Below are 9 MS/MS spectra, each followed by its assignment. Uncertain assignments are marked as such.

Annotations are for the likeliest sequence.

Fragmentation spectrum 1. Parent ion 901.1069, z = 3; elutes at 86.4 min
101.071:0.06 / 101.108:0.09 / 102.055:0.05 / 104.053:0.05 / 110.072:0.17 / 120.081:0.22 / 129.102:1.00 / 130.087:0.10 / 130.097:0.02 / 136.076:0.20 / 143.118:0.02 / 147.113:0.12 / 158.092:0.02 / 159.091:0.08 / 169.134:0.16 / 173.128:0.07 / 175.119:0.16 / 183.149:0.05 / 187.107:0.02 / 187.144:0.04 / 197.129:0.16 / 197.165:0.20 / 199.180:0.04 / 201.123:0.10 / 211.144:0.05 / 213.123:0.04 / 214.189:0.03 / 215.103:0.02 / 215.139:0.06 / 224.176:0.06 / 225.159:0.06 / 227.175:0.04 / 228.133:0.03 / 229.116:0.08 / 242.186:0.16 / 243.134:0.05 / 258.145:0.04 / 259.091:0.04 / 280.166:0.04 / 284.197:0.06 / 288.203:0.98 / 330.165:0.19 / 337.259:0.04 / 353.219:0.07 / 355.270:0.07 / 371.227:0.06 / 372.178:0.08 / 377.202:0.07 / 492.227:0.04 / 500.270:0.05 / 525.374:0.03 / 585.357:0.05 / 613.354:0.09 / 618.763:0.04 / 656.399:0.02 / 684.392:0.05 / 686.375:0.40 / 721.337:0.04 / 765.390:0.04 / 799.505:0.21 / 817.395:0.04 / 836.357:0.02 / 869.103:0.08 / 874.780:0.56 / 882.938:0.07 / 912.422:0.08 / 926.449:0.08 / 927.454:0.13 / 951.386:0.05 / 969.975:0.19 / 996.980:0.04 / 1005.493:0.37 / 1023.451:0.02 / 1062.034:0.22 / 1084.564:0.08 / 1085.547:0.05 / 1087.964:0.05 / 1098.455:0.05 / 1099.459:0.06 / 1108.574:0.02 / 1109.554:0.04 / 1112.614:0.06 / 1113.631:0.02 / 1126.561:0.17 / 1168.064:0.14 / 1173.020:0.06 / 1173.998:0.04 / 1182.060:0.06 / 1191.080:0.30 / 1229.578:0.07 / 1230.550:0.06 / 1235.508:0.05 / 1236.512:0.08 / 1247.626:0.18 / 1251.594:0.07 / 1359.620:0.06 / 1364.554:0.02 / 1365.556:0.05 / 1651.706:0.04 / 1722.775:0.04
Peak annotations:
147.113  y1
377.202  y3
492.227  y4
721.337  y6
836.357  y7
951.386  y8
1098.455  y9
1235.508  y10
1364.554  y11
242.186  b2
355.270  b3
525.374  b5
1108.574  b10
129.102  y1-18
130.087  y1-17
258.145  y2-18
224.176  b2-18
225.159  b2-17
337.259  b3-18
169.134  b3-18^2
101.108  a1
214.189  a2
101.071  imm Q
102.055  imm E
104.053  imm M
110.072  imm H
120.081  imm F
136.076  imm Y
1099.459  y9 iso1
1236.512  y10 iso1
1365.556  y11 iso1
Peptide: KLIGIMSSYDLLEHFDDTQDTEK as its M+3 isotope
Confidence in the match: 99%
Alternative assignments: none

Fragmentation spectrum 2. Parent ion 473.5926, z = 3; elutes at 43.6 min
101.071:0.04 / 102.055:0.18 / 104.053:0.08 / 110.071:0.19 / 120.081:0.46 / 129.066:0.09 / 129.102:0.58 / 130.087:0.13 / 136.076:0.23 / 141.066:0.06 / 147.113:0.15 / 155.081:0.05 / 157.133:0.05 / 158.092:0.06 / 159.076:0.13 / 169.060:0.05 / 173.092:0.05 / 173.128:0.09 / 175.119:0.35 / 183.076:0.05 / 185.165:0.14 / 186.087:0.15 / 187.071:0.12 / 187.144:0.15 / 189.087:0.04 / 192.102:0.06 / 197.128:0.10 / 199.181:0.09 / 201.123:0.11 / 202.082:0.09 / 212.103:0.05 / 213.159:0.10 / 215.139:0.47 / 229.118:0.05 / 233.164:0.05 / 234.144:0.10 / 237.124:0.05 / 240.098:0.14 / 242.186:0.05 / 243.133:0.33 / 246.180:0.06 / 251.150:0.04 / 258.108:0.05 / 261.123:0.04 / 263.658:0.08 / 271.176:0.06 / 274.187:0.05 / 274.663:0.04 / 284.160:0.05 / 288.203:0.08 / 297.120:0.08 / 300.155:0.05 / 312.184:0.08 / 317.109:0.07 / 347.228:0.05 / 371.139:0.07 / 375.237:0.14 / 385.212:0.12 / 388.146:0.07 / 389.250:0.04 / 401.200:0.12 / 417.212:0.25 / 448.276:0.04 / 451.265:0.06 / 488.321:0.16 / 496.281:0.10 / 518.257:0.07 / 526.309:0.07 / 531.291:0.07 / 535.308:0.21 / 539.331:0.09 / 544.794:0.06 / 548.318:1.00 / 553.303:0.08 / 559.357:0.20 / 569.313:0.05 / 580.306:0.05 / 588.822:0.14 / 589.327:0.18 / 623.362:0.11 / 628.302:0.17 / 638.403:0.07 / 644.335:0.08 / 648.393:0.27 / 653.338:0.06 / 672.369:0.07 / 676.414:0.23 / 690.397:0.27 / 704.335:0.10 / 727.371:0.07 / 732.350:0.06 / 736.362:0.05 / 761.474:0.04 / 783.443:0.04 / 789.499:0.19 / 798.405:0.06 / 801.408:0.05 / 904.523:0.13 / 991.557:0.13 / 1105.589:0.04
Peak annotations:
175.119  y1
288.203  y2
451.265  y3
548.318  y4
274.663  y4^2
676.414  y5
789.499  y6
904.523  y7
991.557  y8
496.281  y8^2
1105.589  y9
553.303  y9^2
588.822  y10^2
653.338  y11^2
243.133  b2
158.092  y1-17
271.176  y2-17
531.291  y4-17
544.794  y9-17^2
580.306  y10-17^2
644.335  y11-18^2
215.139  a2
317.109  int(NSD)
388.146  int(ANSD)
102.055  imm E
136.076  imm Y
589.327  y10^2 iso1
Peptide: LEANSDLKPYLR
Confidence in the match: 99%
Alternative assignments: none

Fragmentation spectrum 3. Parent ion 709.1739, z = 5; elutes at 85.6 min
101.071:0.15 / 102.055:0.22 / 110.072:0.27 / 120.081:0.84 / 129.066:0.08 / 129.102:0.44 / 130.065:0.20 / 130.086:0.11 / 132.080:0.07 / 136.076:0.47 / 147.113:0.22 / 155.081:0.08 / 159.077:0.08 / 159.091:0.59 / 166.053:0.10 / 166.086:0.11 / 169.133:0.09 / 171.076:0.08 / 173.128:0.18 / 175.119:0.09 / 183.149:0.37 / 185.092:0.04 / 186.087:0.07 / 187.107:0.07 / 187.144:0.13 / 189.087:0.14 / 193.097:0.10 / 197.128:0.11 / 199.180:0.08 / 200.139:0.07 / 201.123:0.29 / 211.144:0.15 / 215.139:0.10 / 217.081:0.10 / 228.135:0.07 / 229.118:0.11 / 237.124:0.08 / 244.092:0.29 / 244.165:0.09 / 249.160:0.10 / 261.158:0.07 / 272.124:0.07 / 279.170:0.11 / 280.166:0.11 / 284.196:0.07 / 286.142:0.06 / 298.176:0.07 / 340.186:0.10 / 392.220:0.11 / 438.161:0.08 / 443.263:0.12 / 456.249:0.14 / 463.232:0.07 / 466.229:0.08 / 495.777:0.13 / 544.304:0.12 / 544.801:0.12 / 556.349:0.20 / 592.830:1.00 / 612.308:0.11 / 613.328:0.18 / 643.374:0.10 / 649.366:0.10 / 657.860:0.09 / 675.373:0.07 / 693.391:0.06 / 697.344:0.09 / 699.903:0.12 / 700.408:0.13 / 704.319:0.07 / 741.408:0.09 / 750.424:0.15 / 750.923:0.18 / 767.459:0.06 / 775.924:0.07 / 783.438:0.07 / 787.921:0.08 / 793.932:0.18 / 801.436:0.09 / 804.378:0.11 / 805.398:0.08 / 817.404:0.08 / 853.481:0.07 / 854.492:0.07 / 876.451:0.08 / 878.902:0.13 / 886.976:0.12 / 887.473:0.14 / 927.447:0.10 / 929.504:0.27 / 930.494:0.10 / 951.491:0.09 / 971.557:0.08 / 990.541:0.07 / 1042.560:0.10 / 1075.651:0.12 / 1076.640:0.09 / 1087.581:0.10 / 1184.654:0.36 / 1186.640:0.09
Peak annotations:
147.113  y1
853.481  y8
990.541  y9
495.777  y9^2
1087.581  y10
544.304  y10^2
1184.654  y11
592.830  y11^2
649.366  y12^2
699.903  y13^2
750.424  y14^2
793.932  y15^2
886.976  y16^2
951.491  y17^2
200.139  b2
443.263  b5
556.349  b6
643.374  b7
700.408  b8
801.436  b9
929.504  b10
129.102  y1-18
130.086  y1-17
741.408  y14-18^2
783.438  b9-18
392.220  b9-18^2
456.249  b10-18^2
876.451  b18-18^2
340.186  int(PIE)
101.071  imm Q
102.055  imm E
110.072  imm H
159.091  imm W
544.801  y10^2 iso1
750.923  y14^2 iso1
854.492  y8 iso1
887.473  y16^2 iso1
Peptide: KASGVISGTQLSEN[Deamidated]GPIEWSTTLPPHAHLSQGLK
Confidence in the match: 55%
Alternative assignments: KASGVISGTQLSENGPIEWSTTLPPHAHLSQGLK as its M+1 isotope, 35%
Either deamidation, or the instrument picked a heavier isotope.

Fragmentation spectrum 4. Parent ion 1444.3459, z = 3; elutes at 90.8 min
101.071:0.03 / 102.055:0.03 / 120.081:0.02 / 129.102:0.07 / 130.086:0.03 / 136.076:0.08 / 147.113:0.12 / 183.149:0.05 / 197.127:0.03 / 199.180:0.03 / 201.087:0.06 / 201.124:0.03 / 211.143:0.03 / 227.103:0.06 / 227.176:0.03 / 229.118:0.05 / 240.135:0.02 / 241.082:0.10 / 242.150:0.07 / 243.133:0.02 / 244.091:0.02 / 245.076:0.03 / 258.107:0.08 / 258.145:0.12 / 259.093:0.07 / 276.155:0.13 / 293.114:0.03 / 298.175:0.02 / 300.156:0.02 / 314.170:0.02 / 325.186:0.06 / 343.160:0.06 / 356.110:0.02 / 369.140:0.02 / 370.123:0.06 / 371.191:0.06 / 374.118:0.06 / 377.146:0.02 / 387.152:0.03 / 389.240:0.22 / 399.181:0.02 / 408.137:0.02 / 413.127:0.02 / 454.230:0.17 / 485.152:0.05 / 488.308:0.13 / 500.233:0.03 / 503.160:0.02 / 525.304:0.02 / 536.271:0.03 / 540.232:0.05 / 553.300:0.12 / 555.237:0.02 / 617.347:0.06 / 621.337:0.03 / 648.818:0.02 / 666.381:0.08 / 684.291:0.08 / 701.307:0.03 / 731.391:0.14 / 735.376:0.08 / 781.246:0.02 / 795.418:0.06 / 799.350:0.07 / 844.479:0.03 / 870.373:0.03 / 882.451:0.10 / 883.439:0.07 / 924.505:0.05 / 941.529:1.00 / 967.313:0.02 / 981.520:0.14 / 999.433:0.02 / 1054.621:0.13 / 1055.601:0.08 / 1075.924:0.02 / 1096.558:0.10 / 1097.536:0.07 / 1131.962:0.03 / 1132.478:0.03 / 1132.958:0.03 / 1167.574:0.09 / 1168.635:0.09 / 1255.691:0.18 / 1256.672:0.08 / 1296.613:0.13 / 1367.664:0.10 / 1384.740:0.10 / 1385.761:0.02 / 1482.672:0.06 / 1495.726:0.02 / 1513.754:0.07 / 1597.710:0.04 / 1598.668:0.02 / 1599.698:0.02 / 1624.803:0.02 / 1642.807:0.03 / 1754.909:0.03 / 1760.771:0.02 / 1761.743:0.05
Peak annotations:
147.113  y1
276.155  y2
389.240  y3
488.308  y4
617.347  y5
731.391  y6
844.479  y7
941.529  y8
1054.621  y9
1168.635  y10
1255.691  y11
1384.740  y12
1513.754  y13
1754.909  y15
227.176  b2
621.337  b6
735.376  b7
882.451  b8
981.520  b9
1096.558  b10
1167.574  b11
1296.613  b12
648.818  b12^2
1367.664  b13
1482.672  b14
1597.710  b15
799.350  b15^2
1760.771  b16
1131.962  b20^2
129.102  y1-18
130.086  y1-17
258.145  y2-18
924.505  y8-17
1624.803  y14-17
199.180  a2
183.149  int(LP-28)
201.087  int(AE)
201.124  int(DL-28)
211.143  int(LP)
229.118  int(DL)
241.082  int(EE-18)
242.150  int(LQ)
243.133  int(EL)
244.091  int(NE)
245.076  int(ED)
258.107  int(QE)
259.093  int(EE)
293.114  int(YE)
300.156  int(DLA)
314.170  int(LAE)
325.186  int(NLP)
343.160  int(NEV)
356.110  int(EED-18)
369.140  int(QEE-18)
371.191  int(ELQ)
374.118  int(EED)
387.152  int(QEE)
399.181  int(HNF)
408.137  int(DYE)
454.230  int(PLNE)
500.233  int(ELQE)
503.160  int(EEED)
553.300  int(PLNEV)
666.381  int(PLNEVL)
101.071  imm Q
102.055  imm E
120.081  imm F
136.076  imm Y
Peptide: ILAGEHNFVDAEADDYEEEDLAELQEESNLPLNEVLEK as its M+1 isotope
Confidence in the match: 98%
Alternative assignments: none

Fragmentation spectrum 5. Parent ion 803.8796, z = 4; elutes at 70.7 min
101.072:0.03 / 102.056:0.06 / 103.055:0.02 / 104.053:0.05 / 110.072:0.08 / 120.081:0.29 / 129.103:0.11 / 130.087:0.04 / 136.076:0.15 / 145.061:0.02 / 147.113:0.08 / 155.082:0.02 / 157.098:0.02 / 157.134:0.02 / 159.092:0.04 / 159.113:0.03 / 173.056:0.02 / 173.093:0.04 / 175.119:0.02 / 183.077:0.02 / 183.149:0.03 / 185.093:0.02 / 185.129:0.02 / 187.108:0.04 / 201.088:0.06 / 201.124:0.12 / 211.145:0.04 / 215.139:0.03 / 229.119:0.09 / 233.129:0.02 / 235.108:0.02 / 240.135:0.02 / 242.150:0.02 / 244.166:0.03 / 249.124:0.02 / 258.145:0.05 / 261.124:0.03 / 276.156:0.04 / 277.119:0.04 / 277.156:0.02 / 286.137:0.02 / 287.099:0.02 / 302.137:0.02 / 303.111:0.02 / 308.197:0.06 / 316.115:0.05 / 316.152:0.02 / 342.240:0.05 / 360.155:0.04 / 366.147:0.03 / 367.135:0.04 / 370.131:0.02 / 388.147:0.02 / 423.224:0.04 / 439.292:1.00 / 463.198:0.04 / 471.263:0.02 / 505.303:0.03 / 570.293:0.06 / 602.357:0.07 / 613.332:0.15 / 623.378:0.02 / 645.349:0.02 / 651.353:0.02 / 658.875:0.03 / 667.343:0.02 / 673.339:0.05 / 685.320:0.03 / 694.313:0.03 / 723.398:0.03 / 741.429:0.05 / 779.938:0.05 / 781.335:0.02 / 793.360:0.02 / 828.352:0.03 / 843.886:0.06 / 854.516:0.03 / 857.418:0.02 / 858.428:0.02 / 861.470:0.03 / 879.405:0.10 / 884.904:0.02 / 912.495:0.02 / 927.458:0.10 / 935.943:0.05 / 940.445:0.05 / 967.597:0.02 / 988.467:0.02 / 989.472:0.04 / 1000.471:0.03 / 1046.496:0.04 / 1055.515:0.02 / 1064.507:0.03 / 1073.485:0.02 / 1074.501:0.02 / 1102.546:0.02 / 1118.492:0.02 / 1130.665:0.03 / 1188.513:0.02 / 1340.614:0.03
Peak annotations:
147.113  y1
276.156  y2
423.224  y3
570.293  y4
685.320  y5
793.360  y13^2
843.886  y14^2
879.405  y15^2
935.943  y16^2
1000.471  y17^2
187.108  b2
302.137  b3
651.353  b6
1064.507  b10
1340.614  b12
129.103  y1-18
130.087  y1-17
258.145  y2-18
1046.496  b10-18
159.113  a2
316.152  int(SDI)
367.135  int(HND)
102.056  imm E
110.072  imm H
120.081  imm F
Peptide: VSDIVHNDPSFEIATNEDRDSAIDFFEK as its M+2 isotope
Confidence in the match: 99%
Alternative assignments: none

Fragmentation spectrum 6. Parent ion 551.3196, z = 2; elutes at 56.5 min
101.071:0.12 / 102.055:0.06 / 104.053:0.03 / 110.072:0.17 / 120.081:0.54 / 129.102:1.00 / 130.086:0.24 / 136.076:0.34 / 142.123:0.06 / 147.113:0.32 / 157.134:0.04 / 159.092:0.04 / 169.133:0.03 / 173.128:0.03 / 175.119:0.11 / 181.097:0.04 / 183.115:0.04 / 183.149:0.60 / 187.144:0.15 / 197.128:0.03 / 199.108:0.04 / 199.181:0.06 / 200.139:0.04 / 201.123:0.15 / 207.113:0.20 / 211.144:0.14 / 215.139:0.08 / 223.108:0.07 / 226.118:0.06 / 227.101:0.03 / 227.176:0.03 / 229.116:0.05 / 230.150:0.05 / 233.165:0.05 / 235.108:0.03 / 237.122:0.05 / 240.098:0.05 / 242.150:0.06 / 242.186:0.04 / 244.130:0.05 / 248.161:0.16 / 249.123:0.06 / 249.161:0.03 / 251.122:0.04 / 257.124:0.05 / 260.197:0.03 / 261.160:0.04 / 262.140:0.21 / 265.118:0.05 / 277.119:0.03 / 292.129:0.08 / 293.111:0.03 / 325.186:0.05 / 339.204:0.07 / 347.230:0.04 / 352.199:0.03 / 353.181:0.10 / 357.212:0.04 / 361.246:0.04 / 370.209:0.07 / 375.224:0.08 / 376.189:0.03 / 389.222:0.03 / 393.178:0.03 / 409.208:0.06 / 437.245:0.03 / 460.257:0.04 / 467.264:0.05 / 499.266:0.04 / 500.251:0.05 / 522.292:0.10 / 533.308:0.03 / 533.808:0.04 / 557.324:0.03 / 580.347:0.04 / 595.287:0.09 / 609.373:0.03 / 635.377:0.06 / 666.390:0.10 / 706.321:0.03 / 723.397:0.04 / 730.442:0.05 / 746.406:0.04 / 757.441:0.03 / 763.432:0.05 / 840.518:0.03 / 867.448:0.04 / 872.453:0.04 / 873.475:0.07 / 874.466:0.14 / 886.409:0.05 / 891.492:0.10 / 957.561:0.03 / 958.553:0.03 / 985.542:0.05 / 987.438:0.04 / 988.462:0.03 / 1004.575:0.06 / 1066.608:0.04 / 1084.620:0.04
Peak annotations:
147.113  y1
262.140  y2
375.224  y3
522.292  y4
635.377  y5
763.432  y6
891.492  y7
1004.575  y8
211.144  b2
339.204  b3
467.264  b4
580.347  b5
129.102  y1-18
130.086  y1-17
244.130  y2-18
357.212  y3-18
746.406  y6-17
873.475  y7-18
874.466  y7-17
437.245  y7-18^2
183.149  a2
370.209  int(IQQ)
376.189  int(FLD)
101.071  imm Q
120.081  imm F
Peptide: PIQQLFLDK
Confidence in the match: 99%
Alternative assignments: none

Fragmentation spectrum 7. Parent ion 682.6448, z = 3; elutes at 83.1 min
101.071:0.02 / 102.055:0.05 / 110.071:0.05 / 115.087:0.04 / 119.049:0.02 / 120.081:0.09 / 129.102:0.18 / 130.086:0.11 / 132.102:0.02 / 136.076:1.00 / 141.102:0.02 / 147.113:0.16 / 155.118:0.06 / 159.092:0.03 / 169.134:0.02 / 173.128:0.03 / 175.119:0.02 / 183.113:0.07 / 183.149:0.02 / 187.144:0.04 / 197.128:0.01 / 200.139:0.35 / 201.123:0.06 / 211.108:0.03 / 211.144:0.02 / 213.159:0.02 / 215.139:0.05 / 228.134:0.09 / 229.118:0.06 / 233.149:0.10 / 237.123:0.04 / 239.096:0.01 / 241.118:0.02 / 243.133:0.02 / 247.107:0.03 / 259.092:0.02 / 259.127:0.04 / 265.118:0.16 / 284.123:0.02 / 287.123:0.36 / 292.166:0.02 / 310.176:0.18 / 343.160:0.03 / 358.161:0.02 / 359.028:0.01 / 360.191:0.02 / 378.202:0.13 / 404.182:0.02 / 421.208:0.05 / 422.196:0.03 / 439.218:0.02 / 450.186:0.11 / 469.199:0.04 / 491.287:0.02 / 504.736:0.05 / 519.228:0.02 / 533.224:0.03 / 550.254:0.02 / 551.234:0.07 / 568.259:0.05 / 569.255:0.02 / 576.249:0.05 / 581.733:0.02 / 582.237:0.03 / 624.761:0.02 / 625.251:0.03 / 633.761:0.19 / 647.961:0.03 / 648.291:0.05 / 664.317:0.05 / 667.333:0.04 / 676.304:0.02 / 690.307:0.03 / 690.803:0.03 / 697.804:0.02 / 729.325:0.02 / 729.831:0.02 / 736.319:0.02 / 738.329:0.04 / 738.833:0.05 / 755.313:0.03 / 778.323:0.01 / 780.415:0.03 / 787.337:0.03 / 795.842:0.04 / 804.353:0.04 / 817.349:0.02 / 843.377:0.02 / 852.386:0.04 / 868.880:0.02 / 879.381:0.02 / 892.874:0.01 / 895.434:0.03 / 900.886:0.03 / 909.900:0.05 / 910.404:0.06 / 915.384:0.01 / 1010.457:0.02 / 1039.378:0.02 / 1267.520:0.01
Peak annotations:
147.113  y1
310.176  y2
439.218  y3
568.259  y4
667.333  y5
780.415  y6
895.434  y7
1010.457  y8
795.842  y13^2
852.386  y14^2
909.900  y15^2
228.134  b2
343.160  b3
129.102  y1-18
130.086  y1-17
292.166  y2-18
421.208  y3-18
422.196  y3-17
550.254  y4-18
551.234  y4-17
787.337  y13-17^2
843.377  y14-18^2
900.886  y15-18^2
211.108  b2-17
200.139  a2
187.144  int(TL-28)
197.128  int(TL-18)
201.123  int(LD-28)
213.159  int(IV)
215.139  int(TL)
229.118  int(LD)
259.092  int(EE)
358.161  int(VEE)
102.055  imm E
136.076  imm Y
910.404  y15^2 iso1
Peptide: NLDLDTLNVDDIVEEYK, carrying a calcium ion in place of two protons (+37.947 Da) at an undetermined site
Confidence in the match: 90%
Alternative assignments: none

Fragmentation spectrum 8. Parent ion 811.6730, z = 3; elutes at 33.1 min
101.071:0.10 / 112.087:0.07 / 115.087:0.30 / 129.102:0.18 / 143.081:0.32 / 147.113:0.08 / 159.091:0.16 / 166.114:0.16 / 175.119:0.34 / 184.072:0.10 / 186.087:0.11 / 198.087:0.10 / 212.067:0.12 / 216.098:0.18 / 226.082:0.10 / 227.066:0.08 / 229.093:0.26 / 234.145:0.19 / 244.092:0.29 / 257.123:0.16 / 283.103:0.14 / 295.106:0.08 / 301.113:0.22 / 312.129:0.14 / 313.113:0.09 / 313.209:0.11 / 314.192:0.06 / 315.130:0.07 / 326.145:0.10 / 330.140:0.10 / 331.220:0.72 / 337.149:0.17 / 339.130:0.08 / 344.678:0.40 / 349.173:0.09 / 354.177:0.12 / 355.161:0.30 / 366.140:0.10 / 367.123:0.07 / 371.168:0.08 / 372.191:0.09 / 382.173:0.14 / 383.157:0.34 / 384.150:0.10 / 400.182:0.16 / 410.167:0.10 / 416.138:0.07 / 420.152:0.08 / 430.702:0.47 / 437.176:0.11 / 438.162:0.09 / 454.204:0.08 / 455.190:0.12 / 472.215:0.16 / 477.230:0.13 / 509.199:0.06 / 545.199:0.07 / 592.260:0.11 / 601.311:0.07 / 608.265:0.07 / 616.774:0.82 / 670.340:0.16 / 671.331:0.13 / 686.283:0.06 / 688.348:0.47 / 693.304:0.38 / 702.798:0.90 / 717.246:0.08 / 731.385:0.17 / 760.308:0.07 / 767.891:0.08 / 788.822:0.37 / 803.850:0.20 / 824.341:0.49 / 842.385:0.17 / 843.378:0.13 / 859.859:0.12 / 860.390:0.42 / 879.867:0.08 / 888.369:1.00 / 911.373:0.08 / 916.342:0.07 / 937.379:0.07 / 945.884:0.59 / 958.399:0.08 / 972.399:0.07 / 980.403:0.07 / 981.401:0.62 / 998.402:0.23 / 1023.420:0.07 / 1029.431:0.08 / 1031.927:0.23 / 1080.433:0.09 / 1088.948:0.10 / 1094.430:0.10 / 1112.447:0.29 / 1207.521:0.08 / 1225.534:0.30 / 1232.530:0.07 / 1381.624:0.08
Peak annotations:
175.119  y1
331.220  y2
166.114  y2^2
688.348  y6
344.678  y6^2
860.390  y8
430.702  y8^2
1232.530  y11
616.774  y11^2
702.798  y13^2
760.308  y14^2
788.822  y15^2
824.341  y16^2
859.859  y17^2
888.369  y18^2
945.884  y19^2
981.401  y20^2
1031.927  y21^2
1088.948  y22^2
143.081  b2
257.123  b3
371.168  b4
472.215  b5
1029.431  b12
313.209  y2-18
314.192  y2-17
670.340  y6-18
842.385  y8-18
843.378  y8-17
958.399  y9-17
608.265  y11-17^2
937.379  y19-17^2
972.399  y20-18^2
1023.420  y21-17^2
1080.433  y22-17^2
454.204  b5-18
455.190  b5-17
115.087  a2
186.087  int(AN)
198.087  int(NT-18)
216.098  int(NT)
229.093  int(NN)
244.092  int(ADG)
301.113  int(NAD)
312.129  int(NNT-18)
315.130  int(ADGA)
330.140  int(NNT)
112.087  imm R-17
159.091  imm W
Peptide: AANNTADGAAGDGDWADGN[Deamidated]GNADRR
Confidence in the match: 99%
Alternative assignments: none

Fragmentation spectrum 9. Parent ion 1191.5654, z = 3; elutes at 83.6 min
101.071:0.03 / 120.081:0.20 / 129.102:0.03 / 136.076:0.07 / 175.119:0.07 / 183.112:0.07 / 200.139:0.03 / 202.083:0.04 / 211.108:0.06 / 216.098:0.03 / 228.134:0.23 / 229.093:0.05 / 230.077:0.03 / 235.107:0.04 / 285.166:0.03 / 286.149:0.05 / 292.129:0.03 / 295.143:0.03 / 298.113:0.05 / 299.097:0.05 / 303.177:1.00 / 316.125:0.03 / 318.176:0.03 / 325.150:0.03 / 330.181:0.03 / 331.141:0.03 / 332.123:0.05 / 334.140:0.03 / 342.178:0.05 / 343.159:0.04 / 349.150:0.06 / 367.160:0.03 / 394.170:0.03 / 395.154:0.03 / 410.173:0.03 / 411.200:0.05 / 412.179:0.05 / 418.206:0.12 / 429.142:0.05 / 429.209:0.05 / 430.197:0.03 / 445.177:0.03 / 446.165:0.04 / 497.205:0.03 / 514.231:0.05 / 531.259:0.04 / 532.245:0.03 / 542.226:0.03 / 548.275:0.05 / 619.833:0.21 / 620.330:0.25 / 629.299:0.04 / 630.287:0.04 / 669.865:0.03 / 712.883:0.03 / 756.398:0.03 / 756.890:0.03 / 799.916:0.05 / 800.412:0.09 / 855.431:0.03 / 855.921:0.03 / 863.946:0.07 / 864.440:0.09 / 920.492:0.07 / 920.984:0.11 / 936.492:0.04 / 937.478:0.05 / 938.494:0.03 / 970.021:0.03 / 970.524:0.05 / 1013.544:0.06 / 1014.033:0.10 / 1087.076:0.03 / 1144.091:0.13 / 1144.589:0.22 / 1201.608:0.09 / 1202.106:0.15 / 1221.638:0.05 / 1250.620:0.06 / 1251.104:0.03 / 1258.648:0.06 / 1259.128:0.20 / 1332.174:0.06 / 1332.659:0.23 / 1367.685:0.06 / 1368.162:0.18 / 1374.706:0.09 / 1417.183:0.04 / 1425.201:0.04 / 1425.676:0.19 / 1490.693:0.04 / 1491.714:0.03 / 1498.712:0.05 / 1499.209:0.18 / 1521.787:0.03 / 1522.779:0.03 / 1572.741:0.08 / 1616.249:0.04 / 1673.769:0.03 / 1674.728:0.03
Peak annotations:
175.119  y1
303.177  y2
418.206  y3
532.245  y4
629.299  y5
619.833  y11^2
712.883  y13^2
756.398  y14^2
799.916  y15^2
863.946  y16^2
920.492  y17^2
970.021  y18^2
1013.544  y19^2
1087.076  y20^2
1144.091  y21^2
1201.608  y22^2
1259.128  y23^2
1332.659  y24^2
1368.162  y25^2
1425.676  y26^2
1499.209  y27^2
1572.741  y28^2
1616.249  y29^2
228.134  b2
342.178  b3
429.209  b4
285.166  y2-18
286.149  y2-17
514.231  y4-18
1221.638  y11-17
855.431  y16-17^2
1250.620  y23-17^2
1417.183  y26-17^2
1490.693  y27-17^2
211.108  b2-17
325.150  b3-17
411.200  b4-18
412.179  b4-17
200.139  a2
202.083  int(NS)
216.098  int(QS)
229.093  int(NN)
230.077  int(DN)
235.107  int(SF)
295.143  int(FF)
298.113  int(NNS-18)
316.125  int(NNS)
331.141  int(NSF-18)
334.140  int(FDA)
349.150  int(NSF)
410.173  int(FFD)
497.205  int(SFFD)
101.071  imm Q
120.081  imm F
620.330  y11^2 iso1
800.412  y15^2 iso1
864.440  y16^2 iso1
970.524  y18^2 iso1
1144.589  y21^2 iso1
1202.106  y22^2 iso1
Peptide: LNNSFFDAFN[Deamidated]DNFSVIQSSSVPTGVVRPNDQR
Confidence in the match: 70%
Alternative assignments: LNNSFFDAFNDN[Deamidated]FSVIQSSSVPTGVVRPNDQR, 15%; other, 15%
Too few site-determining ions to place the modification firmly.

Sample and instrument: Species of origin: Drosophila melanogaster. Peptides were produced with trypsin as the protease. Peptides were fragmented with HCD and the spectra were recorded on Q Exactive.